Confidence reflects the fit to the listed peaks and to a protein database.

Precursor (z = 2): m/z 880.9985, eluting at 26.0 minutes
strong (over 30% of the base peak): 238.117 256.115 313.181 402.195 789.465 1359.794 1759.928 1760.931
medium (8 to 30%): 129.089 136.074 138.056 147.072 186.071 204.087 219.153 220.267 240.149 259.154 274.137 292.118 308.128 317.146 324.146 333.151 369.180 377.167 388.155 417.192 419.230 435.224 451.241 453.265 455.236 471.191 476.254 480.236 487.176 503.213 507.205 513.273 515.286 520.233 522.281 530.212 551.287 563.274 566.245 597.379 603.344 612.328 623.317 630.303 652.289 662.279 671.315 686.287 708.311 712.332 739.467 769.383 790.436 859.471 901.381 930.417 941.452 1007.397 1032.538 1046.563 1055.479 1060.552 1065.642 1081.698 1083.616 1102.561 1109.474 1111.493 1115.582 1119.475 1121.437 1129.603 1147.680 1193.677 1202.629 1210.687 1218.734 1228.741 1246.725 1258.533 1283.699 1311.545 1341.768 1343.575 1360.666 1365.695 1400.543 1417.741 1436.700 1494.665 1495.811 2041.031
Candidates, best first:
1) YPSKSIILSGTVLPSAQ (prob. 50%)
2) YPSKSILLSGTVLPSAQ (prob. 50%)
The I/L forms fit the peaks equally well.
Measured neutral mass: 1759.982 Da
Identified fragments (first sequence): 1359.794 is b13, 402.195 is y4, 789.465 is b7, 136.074 is imm. Y, 1129.603 is b11-H2O, 476.254 is b4, 859.471 is y9, 563.274 is b5, 515.286 is y5, 1246.725 is b12, 790.436 is y16-H2O²⁺, 1341.768 is b13-H2O, 147.072 is y1, 1228.741 is b12-H2O, 1218.734 is a12, 1147.680 is b11, 1046.563 is b10

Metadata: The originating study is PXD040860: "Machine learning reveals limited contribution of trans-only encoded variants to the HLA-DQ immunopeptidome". Derived from Homo sapiens. The workflow contained no protease digestion step. Mass spectrometer used: TripleTOF 5600.